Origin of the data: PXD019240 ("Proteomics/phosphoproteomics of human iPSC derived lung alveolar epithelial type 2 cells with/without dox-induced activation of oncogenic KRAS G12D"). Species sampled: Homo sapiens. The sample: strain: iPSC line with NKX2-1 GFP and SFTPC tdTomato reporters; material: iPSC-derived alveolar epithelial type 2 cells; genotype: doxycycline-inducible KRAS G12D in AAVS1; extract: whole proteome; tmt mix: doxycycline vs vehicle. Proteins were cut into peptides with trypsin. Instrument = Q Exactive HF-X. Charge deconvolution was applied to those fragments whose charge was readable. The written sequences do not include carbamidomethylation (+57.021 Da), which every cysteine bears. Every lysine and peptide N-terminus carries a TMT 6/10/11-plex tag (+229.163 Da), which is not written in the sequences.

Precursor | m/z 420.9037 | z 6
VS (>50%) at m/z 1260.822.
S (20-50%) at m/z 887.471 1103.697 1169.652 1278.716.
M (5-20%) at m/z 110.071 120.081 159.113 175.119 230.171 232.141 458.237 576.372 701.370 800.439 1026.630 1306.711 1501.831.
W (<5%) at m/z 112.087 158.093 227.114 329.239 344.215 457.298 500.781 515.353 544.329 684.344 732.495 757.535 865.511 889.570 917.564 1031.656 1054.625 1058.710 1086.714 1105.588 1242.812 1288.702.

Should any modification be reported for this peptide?
None.

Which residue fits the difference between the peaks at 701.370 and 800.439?
The residue mass of valine (V) is 99.068, which matches the gap of 99.069.

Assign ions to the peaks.
175.119 [y1] | 232.141 [y2] | 458.237 [y4] | 701.370 [y6] | 800.439 [y7] | 887.471 [y8] | 500.781 [y9^2] | 757.535 [b3] | 917.564 [b4] | 1054.625 [b5] | 1169.652 [b6] | 1306.711 [b7] | 158.093 [y1-17] | 684.344 [y6-17] | 1288.702 [b7-18] | 889.570 [a4] | 1026.630 [a5] | 1278.716 [a7] | 110.071 [H immonium] | 112.087 [R-17 immonium] | 230.171 [whole tag]

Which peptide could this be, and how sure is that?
{"IKGCHDHLTLSVSRPEGR": "99%"}